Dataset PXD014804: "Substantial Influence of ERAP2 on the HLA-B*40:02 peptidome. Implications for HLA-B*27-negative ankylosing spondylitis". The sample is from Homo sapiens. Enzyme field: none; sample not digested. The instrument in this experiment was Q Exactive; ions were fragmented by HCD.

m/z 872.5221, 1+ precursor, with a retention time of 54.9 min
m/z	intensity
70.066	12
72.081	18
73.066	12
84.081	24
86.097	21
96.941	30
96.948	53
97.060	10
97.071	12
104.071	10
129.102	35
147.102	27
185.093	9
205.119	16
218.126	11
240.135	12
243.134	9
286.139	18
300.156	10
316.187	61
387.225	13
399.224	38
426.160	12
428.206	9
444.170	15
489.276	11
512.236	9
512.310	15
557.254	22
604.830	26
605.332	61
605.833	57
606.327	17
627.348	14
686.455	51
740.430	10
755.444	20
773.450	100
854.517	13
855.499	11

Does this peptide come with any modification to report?
No.

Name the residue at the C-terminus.
Valine, written V.

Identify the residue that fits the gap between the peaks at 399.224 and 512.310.
Gap of 113.086 observed, consistent with residue mass 113.084 for leucine or isoleucine (L/I).

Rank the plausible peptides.
* GEVLISRV (99%)

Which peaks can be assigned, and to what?
imm V at 72.08, imm L/I at 86.10, b3 at 286.14, b4 at 399.22, b5 at 512.31, y6 at 686.46, b7 at 755.44, p-H2O at 854.52, p-NH3 at 855.50

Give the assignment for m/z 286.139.
The peak at m/z 286.139 is the ion b3, which here means the first 3 residues (GEV), charge 1+.